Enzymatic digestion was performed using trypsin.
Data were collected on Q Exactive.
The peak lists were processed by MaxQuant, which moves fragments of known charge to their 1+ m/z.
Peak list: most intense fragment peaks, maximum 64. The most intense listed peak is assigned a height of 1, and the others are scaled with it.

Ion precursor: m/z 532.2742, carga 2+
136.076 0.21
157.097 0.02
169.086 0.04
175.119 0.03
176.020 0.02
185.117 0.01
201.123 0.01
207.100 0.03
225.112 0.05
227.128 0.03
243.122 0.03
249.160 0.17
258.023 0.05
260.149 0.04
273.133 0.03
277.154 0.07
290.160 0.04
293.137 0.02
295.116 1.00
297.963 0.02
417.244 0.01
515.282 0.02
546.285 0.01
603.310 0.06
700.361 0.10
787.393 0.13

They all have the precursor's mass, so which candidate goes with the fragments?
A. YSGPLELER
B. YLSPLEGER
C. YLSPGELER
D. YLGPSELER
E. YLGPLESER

C, namely YLSPGELER. Matching the b and y ions to the spectrum gives 3 for A, 5 for B, 7 for C, 5 for D and 3 for E.

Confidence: 0.99
Peak identities: 175.119 y1+; 417.244 y3+; 546.285 y4+; 603.310 y5+; 700.361 y6+; 787.393 y7+; 277.154 b2+; 249.160 a2+; 136.076 Y immonium